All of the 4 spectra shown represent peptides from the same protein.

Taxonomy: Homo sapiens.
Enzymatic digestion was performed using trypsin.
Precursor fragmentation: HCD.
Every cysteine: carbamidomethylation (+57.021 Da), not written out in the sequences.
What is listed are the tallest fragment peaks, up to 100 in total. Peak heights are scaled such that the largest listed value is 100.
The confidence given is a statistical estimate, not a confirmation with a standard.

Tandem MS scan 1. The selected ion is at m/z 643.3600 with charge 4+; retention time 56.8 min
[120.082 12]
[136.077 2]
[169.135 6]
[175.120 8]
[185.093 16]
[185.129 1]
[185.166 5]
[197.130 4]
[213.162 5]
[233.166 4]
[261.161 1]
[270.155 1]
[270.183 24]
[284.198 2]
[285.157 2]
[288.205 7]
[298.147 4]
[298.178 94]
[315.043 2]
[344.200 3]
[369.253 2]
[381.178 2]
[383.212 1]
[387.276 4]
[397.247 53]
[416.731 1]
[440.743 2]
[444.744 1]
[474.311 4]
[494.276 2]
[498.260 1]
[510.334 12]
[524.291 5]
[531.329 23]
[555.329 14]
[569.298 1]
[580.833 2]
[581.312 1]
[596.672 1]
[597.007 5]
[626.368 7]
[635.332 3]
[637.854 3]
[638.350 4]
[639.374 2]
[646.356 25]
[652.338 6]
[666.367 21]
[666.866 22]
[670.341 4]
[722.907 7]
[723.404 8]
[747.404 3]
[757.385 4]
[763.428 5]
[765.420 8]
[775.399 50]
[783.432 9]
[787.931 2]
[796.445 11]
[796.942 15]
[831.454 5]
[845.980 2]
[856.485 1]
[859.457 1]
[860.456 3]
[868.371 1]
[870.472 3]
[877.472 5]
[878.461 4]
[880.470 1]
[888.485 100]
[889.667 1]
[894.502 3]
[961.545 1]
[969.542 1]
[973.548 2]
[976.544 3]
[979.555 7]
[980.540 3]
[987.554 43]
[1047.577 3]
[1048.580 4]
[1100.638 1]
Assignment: APEATVTLPVFIGNIAVNHAPVSPR - 99%
Explained peaks: 120.082 = Imm-F | 175.120 = y1 | 284.198 = internal-IAV | 285.157 = internal-IGN | 344.200 = internal-PVF | 498.260 = internal-PEATV | 524.291 = y10^2 | 555.329 = y5 | 569.298 = b6 | 580.833 = y11^2 | 596.672 = y17^3 | 626.368 = y6 | 637.854 = y12^2 | 638.350 = y12^2 iso1 | 652.338 = b7-18 | 666.367 = y13^2 | 666.866 = y13^2 iso1 | 670.341 = b7 | 722.907 = y14^2 | 723.404 = y14^2 iso1 | 763.428 = y7 | 765.420 = b8-18 | 783.432 = b8 | 787.931 = y15-17^2 | 796.445 = y15^2 | 796.942 = y15^2 iso1 | 845.980 = y16^2 | 859.457 = y8-18 | 877.472 = y8 | 894.502 = y17^2 | 961.545 = b10-18 | 976.544 = y9 | 979.555 = b10 | 1047.577 = y10 | 1048.580 = b21-17^2

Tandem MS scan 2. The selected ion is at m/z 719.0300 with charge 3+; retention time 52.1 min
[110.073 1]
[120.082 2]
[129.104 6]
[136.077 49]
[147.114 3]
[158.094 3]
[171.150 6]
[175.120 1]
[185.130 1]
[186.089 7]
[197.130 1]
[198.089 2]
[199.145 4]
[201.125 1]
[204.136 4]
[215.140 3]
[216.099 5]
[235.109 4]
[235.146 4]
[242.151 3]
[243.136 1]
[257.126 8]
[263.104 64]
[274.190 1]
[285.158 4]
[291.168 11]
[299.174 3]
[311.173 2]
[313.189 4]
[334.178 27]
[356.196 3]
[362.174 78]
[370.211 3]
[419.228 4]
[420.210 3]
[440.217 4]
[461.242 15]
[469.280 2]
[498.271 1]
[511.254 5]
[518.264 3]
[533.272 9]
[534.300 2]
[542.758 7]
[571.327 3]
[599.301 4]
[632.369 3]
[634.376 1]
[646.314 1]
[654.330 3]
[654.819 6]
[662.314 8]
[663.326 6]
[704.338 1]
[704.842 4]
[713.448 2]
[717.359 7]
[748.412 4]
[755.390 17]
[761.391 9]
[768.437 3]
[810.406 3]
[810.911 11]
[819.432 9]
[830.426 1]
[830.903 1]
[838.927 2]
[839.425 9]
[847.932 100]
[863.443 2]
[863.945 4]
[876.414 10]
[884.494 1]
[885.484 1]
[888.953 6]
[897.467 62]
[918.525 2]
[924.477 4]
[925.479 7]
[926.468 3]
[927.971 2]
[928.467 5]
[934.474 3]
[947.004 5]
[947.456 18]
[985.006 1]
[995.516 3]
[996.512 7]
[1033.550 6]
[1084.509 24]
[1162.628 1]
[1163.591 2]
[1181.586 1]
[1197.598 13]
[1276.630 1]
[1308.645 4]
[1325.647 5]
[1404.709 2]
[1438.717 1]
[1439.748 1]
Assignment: (+42.01)-GYVVGQALQLHADVENQSGK - 99%
Explained peaks: 110.073 = Imm-H | 129.104 = y1-18 | 136.077 = Imm-Y | 147.114 = y1 | 158.094 = internal-GQ-28 | 171.150 = internal-VV-28 | 185.130 = internal-AL | 186.089 = internal-GQ | 198.089 = internal-QS-18 | 199.145 = internal-VV | 204.136 = y2 | 216.099 = internal-QS | 235.109 = a2 | 242.151 = internal-LQ | 257.126 = internal-GQA | 263.104 = b2 | 285.158 = internal-VGQ | 291.168 = y3 | 313.189 = internal-QAL | 334.178 = a3 | 356.196 = internal-VGQA | 362.174 = b3 | 370.211 = internal-GQAL | 419.228 = y4 | 461.242 = b4 | 518.264 = b5 | 533.272 = y5 | 542.758 = y10^2 | 599.301 = y11^2 | 654.330 = y12-18^2 | 654.819 = y12-17^2 | 662.314 = y6 | 663.326 = y12^2 | 717.359 = b7 | 755.390 = y14^2 | 761.391 = y7 | 810.911 = y15-17^2 | 838.927 = y16-18^2 | 839.425 = y16-17^2 | 847.932 = y16^2 | 876.414 = y8 | 888.953 = y17-17^2 | 897.467 = y17^2 | 947.004 = y18^2 | 947.456 = y9 | 1084.509 = y10 | 1197.598 = y11 | 1325.647 = y12

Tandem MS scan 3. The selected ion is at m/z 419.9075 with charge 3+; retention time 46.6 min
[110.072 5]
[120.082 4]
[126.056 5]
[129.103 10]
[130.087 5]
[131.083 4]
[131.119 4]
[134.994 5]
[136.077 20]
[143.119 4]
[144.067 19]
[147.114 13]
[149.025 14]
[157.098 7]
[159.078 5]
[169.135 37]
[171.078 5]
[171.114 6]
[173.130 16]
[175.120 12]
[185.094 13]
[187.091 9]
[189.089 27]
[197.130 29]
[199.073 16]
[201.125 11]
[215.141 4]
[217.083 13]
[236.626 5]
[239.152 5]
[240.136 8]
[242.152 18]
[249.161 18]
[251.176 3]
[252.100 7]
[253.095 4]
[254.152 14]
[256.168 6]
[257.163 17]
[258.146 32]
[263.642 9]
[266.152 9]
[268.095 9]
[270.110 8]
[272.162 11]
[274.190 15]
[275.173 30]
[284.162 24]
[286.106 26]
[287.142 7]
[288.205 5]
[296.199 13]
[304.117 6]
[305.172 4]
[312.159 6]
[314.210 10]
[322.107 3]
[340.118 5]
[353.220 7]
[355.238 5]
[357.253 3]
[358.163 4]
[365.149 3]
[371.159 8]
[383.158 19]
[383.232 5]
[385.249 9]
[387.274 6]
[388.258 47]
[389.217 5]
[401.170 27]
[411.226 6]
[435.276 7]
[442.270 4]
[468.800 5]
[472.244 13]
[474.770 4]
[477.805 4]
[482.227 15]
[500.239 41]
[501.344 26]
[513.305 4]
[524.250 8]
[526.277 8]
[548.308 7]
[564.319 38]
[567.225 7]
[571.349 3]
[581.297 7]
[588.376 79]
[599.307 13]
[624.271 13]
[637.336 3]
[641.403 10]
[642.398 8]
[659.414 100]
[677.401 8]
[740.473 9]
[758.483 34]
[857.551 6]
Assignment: DTSPVVASLLQK - 99%
Explained peaks: 129.103 = y1-18 | 130.087 = y1-17 | 131.083 = internal-AS-28 | 143.119 = internal-VA-28 | 147.114 = y1 | 157.098 = internal-SP-28 | 159.078 = internal-AS | 169.135 = internal-PV-28 | 171.114 = internal-VA | 173.130 = internal-SL-28 | 185.094 = internal-SP | 189.089 = a2 | 197.130 = internal-PV | 199.073 = b2-18 | 201.125 = internal-SL | 217.083 = b2 | 242.152 = internal-LQ | 251.176 = y4^2 | 254.152 = internal-ASL-18 | 257.163 = y2-18 | 258.146 = y2-17 | 266.152 = internal-SPV-18 | 272.162 = internal-ASL | 275.173 = y2 | 284.162 = internal-SPV | 286.106 = b3-18 | 296.199 = internal-PVV | 304.117 = b3 | 314.210 = internal-SLL | 355.238 = internal-LLQ | 383.158 = b4-18 | 383.232 = internal-SPVV | 385.249 = internal-ASLL | 388.258 = y3 | 401.170 = b4 | 442.270 = internal-SLLQ | 468.800 = y9-18^2 | 472.244 = a5 | 477.805 = y9^2 | 482.227 = b5-18 | 500.239 = b5 | 501.344 = y4 | 571.349 = y5-17 | 581.297 = b6-18 | 588.376 = y5 | 599.307 = b6 | 641.403 = y6-18 | 659.414 = y6 | 740.473 = y7-18 | 758.483 = y7 | 857.551 = y8

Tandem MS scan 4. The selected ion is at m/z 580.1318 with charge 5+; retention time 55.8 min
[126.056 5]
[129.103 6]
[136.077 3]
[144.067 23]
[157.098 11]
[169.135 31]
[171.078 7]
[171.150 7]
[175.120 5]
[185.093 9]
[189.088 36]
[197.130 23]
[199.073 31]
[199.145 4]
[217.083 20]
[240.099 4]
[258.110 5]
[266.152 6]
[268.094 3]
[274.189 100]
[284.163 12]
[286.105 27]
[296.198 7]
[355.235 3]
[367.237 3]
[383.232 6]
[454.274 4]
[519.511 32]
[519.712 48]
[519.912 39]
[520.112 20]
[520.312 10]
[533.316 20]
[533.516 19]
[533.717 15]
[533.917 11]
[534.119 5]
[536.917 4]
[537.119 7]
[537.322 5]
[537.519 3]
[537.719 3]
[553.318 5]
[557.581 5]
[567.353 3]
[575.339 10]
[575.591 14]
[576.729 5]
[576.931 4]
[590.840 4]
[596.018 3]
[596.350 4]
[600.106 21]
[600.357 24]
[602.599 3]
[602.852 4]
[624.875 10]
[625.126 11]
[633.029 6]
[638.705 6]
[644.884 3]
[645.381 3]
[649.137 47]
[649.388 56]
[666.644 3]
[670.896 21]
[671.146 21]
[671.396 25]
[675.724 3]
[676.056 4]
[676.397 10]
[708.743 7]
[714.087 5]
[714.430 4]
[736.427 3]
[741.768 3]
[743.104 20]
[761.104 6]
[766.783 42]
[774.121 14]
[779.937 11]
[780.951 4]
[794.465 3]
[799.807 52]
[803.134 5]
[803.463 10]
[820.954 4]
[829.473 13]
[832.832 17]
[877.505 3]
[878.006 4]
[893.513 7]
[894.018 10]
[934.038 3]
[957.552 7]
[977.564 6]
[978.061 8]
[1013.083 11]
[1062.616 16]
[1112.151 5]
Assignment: DTSPVVASLLQKVSYKAKRWIHDVR - 99%
Explained peaks: 136.077 = Imm-Y | 175.120 = y1 | 189.088 = a2 | 199.073 = b2-18 | 217.083 = b2 | 266.152 = internal-SPV-18 | 274.189 = y2 | 284.163 = internal-SPV | 286.105 = b3-18 | 296.198 = internal-PVV | 355.235 = internal-LLQ | 367.237 = internal-PVVA | 383.232 = internal-SPVV | 519.511 = y22^5 | 519.712 = y22^5 iso1 | 519.912 = y22^5 iso2 | 520.112 = y22^5 iso3 | 536.917 = y23^5 | 537.119 = y23^5 iso1 | 537.322 = y23^5 iso2 | 537.519 = y23^5 iso3 | 553.318 = y13^3 | 567.353 = internal-PVVASL | 576.729 = prec-17^5 | 576.931 = prec-17^5 iso1 | 590.840 = y9^2 | 596.018 = y14^3 | 596.350 = y14^3 iso1 | 638.705 = y15^3 | 676.397 = y16^3 | 714.087 = y17^3 | 736.427 = y11^2 | 743.104 = y18^3 | 766.783 = y19^3 | 779.937 = y12^2 | 799.807 = y20^3 | 820.954 = y13-17^2 | 829.473 = y13^2 | 832.832 = y21^3 | 893.513 = y14^2 | 894.018 = y14^2 iso1 | 957.552 = y15^2

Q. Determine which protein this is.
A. Arrestin domain-containing protein 1 (ARRDC1, Q8N5I2).

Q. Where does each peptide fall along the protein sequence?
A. GYVVGQALQLHADVENQSGK (176-195), DTSPVVASLLQK (196-207), DTSPVVASLLQKVSYKAKRWIHDVR (196-220), APEATVTLPVFIGNIAVNHAPVSPR (270-294).

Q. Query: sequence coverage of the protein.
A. 70 of 433 residues; coverage 16%.